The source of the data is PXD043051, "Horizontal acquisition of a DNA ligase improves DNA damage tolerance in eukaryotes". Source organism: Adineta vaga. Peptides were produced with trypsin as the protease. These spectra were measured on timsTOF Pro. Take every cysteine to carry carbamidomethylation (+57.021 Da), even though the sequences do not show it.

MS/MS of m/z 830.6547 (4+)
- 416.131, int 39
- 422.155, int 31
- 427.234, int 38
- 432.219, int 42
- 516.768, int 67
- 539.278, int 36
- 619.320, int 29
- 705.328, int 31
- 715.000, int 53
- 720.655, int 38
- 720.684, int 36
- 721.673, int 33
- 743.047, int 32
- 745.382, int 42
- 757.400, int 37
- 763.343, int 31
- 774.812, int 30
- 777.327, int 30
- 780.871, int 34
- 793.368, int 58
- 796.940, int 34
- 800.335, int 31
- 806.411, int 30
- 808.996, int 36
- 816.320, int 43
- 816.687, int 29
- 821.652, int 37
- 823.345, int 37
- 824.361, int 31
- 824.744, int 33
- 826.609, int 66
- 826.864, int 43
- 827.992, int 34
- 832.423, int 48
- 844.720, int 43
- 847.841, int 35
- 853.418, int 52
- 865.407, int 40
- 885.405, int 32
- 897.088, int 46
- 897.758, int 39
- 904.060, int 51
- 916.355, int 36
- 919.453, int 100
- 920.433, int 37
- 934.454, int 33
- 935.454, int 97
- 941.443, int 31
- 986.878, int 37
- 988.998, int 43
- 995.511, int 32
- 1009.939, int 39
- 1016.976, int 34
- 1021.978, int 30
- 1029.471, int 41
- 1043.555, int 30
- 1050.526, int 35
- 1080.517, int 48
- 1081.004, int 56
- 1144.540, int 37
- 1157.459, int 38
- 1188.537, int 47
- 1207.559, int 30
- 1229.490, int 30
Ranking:
  ARVDEFPLCVHLVSDEYEQLSSEALEAGR (confidence 0.90)
Modified residues: only the fixed ones | Theoretical neutral mass: 3318.5827 Da | Error: +2.1 ppm | Intensity explained: 18% | Backbone bonds with an ion: 7 of 28 | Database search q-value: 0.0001 | Neutral mass: 3318.590 Da
Interpreted peaks: y4 at 432.219, y10++ at 516.768, b18+++ at 720.684, y7 at 745.382, y8 at 832.423, y9 at 919.453, b16++ at 934.454, b18++ at 1080.517, b19++ at 1144.540